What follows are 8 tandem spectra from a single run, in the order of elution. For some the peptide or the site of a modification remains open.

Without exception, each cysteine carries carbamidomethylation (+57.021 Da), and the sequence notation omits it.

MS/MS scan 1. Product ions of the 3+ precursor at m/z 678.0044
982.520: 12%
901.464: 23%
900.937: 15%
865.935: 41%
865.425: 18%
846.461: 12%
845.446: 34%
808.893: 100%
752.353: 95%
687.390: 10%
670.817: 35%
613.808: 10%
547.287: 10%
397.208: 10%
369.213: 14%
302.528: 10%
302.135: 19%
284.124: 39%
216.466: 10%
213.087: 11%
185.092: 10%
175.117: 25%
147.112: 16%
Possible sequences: no confident match
Measured neutral mass: 2030.991 Da

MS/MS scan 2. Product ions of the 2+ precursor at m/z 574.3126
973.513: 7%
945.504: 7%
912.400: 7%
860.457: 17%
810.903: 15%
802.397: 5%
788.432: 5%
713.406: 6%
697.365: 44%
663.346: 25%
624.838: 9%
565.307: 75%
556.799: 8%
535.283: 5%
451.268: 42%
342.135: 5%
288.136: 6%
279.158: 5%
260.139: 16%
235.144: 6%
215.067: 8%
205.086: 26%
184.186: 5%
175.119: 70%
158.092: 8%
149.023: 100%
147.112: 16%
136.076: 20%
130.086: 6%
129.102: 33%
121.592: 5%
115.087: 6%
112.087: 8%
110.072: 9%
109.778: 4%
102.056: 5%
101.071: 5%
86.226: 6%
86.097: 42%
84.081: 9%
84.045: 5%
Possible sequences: unassigned
Measured neutral mass: 1146.611 Da

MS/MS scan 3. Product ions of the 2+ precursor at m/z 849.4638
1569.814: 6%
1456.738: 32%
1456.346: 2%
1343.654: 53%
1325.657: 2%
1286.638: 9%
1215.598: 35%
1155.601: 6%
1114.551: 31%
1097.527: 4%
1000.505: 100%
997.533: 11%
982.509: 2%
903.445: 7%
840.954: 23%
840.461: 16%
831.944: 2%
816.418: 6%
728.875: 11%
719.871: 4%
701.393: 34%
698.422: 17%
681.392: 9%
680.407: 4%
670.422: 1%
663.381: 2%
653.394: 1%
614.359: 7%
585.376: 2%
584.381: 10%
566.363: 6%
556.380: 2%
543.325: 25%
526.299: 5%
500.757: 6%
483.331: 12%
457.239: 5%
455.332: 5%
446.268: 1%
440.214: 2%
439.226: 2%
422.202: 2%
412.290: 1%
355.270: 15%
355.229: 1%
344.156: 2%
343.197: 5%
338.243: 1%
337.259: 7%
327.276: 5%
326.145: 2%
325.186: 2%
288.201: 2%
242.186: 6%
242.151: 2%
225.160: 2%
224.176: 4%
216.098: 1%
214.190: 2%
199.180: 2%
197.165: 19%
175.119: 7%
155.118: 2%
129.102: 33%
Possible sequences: unassigned
Measured neutral mass: 1696.913 Da

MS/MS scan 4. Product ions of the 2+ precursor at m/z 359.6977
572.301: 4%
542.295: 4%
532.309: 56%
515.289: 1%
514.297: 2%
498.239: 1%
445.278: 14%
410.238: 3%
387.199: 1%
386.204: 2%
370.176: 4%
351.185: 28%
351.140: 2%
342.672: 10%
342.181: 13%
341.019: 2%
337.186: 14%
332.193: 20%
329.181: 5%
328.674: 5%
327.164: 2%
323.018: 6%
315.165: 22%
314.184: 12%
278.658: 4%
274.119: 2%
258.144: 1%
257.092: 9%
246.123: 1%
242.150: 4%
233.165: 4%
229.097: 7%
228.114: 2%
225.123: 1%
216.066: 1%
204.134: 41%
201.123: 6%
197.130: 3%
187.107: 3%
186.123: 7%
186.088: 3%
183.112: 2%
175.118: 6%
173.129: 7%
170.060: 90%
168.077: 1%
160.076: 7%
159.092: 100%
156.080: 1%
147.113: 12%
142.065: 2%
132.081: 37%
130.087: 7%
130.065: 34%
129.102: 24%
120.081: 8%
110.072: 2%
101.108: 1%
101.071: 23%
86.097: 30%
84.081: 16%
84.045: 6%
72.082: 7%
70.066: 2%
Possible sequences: unassigned
Measured neutral mass: 717.381 Da

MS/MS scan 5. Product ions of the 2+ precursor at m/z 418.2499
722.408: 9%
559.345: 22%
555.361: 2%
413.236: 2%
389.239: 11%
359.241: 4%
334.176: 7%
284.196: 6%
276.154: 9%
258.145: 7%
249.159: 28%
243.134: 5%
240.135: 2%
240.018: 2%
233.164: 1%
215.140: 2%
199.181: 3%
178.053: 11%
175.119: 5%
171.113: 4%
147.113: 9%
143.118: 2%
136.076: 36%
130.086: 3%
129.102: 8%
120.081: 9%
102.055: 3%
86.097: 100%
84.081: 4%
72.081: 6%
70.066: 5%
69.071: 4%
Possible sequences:
  IYGILEK - 90%
Chemical formula: C40H66N8O11
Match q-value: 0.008
Organism: Frankia alni
Measured neutral mass: 834.485 Da
Ion assignments: 147.113 is y1; 276.154 is y2; 389.239 is y3; 559.345 is y5; 722.408 is y6; 334.176 is b3; 129.102 is y1-H2O; 130.086 is y1-NH3; 258.145 is y2-H2O; 249.159 is a2; 143.118 is internal GI-CO; 171.113 is internal GI; 215.140 is internal LE-CO; 243.134 is internal LE; 284.196 is internal GIL; 413.236 is internal GILE; 84.081 is Imm-K-NH3; 86.097 is Imm-L/I; 102.055 is Imm-E; 136.076 is Imm-Y

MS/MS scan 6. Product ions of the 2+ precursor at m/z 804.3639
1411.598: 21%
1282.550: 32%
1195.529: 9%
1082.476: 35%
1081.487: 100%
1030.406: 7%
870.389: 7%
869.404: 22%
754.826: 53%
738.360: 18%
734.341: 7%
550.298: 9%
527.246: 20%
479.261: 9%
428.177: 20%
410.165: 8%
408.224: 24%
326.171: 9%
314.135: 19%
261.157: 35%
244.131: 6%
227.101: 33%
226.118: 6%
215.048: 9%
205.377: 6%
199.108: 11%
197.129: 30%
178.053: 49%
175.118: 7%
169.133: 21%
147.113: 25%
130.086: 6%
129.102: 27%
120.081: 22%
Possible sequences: no reliable match
Measured neutral mass: 1606.713 Da

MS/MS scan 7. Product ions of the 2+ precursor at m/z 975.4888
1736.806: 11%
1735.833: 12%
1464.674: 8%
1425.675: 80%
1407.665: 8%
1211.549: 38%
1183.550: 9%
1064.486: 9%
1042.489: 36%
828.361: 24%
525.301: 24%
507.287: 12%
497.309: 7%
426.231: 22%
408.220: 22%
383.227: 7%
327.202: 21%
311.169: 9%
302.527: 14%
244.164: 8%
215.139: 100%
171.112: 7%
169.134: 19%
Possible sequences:
  AVTGPVPTGQPGHSSTGGFPV - 90%
Chemical formula: C86H132N24O28
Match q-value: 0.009
Organism: Frankia alni
Measured neutral mass: 1948.963 Da
Ion assignments: 215.139 is y2; 1042.489 is y11; 1425.675 is y15; 171.112 is b2; 426.231 is b5; 525.301 is b6; 1735.833 is b19; 1407.665 is y15-H2O; 311.169 is b4-H2O; 408.220 is b5-H2O; 507.287 is b6-H2O; 244.164 is a3; 497.309 is a6

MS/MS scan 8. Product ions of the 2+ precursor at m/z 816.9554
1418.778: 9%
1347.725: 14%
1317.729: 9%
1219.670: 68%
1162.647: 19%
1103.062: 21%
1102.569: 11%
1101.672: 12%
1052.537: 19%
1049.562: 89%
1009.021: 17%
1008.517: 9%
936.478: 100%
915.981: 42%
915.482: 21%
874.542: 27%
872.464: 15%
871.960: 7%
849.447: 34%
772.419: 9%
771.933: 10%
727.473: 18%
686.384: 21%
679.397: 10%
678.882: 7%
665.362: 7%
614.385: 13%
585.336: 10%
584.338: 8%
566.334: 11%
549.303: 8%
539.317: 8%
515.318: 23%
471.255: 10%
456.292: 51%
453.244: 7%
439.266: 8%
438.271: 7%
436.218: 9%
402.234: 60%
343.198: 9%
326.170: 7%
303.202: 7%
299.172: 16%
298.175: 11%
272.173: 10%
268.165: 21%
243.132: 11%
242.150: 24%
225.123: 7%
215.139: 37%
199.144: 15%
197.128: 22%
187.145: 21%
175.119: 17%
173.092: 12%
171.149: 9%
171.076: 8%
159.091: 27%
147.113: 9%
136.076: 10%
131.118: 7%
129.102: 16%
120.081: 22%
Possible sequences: not identified
Measured neutral mass: 1631.896 Da

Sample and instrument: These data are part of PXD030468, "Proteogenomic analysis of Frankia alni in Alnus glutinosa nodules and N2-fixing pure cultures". The analysed material came from Frankia alni. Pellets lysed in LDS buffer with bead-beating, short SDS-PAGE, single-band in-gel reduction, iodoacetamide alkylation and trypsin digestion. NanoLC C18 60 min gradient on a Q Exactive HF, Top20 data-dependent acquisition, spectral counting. The sample: strain: ACN14a. Proteins were proteolysed with trypsin. What were the spectra measured on? Q Exactive HF.